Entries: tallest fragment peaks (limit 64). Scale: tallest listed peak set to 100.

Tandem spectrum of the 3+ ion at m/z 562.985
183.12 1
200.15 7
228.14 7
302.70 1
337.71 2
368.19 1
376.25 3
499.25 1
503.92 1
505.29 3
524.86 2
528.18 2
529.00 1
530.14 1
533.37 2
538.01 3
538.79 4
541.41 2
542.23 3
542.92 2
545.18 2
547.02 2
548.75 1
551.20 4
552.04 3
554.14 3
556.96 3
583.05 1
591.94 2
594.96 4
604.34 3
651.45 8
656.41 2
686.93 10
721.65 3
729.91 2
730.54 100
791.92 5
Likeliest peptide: NISAINFHSVVEK[TMT6plex] (0.99)
Modifications: a TMT 6/10/11-plex tag on K13
Elemental formula: C73[13C]4H124N19[15N]O22
Explained intensity: 75%
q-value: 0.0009
Stretches of unproven order: N1-I2, F7-V10
Explained peaks: 376.25 (y1 +K[TMT6plex]), 505.29 (y2 +E), 604.34 (y3 +V), 538.01 (y7 2+), 594.96 (y8 2+ +N), 651.45 (y9 2+ +I), 686.93 (y10 2+ +A), 730.54 (y11 2+ +S), 228.14 (b2 +NI), 542.23 (b10 2+), 591.94 (b11 2+ +V), 656.41 (b12 2+ +E), 200.15 (a2)

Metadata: Sample origin: Homo sapiens. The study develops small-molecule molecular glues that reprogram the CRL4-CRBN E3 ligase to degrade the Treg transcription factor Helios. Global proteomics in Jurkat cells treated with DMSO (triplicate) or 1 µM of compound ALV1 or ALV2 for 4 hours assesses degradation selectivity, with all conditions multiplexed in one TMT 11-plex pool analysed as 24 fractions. The sample: run type: fraction series; strain: Jurkat; material: cells; health: T-cell acute lymphoblastic leukemia cell line; time: 4 hours; tmt channels: vehicle (DMSO) x3, ALV1 1 µM, ALV2 1 µM; fraction: 1. enzyme=trypsin. The mass spectrometer used was Orbitrap Fusion Lumos, with CID as the fragmentation method. The fragment scans are low resolution (about ±0.5 m/z).